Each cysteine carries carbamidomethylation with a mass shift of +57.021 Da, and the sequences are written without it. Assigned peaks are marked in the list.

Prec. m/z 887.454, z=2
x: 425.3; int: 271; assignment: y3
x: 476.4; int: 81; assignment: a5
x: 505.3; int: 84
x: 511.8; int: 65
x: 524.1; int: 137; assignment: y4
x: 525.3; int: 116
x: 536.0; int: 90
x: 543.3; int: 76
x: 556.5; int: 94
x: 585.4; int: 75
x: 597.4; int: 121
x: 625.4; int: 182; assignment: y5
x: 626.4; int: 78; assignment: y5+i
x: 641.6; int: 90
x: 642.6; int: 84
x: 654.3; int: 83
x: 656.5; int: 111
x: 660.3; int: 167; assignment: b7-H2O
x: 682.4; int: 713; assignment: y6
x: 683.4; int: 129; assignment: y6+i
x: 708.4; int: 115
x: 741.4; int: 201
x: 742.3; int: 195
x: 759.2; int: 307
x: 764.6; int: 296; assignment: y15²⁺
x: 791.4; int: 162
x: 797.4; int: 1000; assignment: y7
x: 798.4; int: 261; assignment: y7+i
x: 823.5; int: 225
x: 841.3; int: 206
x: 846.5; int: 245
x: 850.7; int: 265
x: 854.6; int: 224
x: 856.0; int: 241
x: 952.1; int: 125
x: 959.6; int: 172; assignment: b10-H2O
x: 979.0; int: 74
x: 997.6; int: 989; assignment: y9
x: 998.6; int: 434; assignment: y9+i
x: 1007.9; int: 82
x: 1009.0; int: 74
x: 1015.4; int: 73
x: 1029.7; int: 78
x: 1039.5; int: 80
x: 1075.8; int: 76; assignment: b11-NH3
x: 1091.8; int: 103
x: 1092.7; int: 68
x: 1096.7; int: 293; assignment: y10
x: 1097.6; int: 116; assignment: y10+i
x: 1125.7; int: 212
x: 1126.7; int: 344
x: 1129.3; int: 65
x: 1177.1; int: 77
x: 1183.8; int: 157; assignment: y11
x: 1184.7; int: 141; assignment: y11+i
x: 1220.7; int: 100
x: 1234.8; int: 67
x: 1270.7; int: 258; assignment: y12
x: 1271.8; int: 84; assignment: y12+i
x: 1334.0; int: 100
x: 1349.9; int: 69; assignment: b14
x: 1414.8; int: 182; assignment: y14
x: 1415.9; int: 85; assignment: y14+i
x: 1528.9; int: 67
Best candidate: VFLGSSSVLSN(deam)GTVYSR
Certainty: fairly confident
Molecular formula: C78H124N20O27
Calculated monoisotopic mass: 1772.8945 Da
Matched intensity: 55%

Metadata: The material is from Populus tremula x Populus alba. Experimental condition: strain: INRA 717-1B4; material: leaf; extract: chitin bead affinity pull-down, SDS-PAGE gel slice in-gel tryptic digest. Digested with trypsin. Note that the instrument was LTQ Orbitrap Velos. Expect fragment mass errors of up to 0.5 m/z.